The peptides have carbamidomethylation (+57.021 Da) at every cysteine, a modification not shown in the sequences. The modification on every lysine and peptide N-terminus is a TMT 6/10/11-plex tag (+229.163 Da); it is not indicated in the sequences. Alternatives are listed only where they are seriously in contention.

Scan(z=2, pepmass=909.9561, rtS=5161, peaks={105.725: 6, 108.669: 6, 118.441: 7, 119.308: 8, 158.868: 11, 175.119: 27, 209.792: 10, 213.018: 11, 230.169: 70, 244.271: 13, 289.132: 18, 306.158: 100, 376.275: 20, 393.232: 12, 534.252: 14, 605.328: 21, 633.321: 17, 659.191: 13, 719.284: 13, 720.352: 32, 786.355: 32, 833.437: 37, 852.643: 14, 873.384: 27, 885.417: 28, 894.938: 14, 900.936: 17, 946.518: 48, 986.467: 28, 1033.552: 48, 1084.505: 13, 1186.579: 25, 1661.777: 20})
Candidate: GSCVSLLSPGPGGDMR (0.99)
Modified residues: only the fixed ones | Calculated mass: 1817.8967 Da | Share of listed intensity explained: 70% | Bond coverage: 8 of 15 | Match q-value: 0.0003 | Protein's organism: Felis catus
Assigned peaks: 175.119: y1 | 306.158: y2 | 786.355: y8 | 873.384: y9 | 986.467: y10 | 1186.579: y12 | 534.252: b3 | 633.321: b4 | 720.352: b5 | 833.437: b6 | 946.518: b7 | 1033.552: b8 | 289.132: y2-NH3 | 605.328: a4 | 230.169: tag ion

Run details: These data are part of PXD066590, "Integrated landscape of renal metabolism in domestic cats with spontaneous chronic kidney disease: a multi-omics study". Sample species: Felis catus. Recorded for this sample: material: kidney cortex. Proteins were cut into peptides with trypsin. The experiment used Orbitrap Fusion Lumos as its mass spectrometer.